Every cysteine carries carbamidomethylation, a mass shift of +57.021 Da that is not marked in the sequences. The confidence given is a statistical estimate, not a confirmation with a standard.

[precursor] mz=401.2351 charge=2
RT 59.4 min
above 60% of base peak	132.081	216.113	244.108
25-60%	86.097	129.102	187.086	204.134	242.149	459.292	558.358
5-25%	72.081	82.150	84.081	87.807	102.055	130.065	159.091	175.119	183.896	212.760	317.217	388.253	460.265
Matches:
  GWVAALGK, 99%
Molecular formula: C38H60N10O9
Error: +1.5 ppm
Bonds covered: 5 of 7
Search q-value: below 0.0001
Neutral mass: 800.456 Da
Residues whose order the peaks leave open: G1-W2, G7-K8
Ions assigned:
204.134: y2
317.217: y3
388.253: y4
459.292: y5
558.358: y6
244.108: b2
129.102: y1-H2O
216.113: a2
242.149: internal VAA
72.081: imm V
84.081: imm K-NH3
86.097: imm L/I
159.091: imm W

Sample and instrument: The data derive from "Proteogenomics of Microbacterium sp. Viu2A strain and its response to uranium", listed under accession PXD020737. Organism of origin: Microbacterium sp. The proteins underwent trypsin digestion. Instrument of acquisition: Q Exactive HF.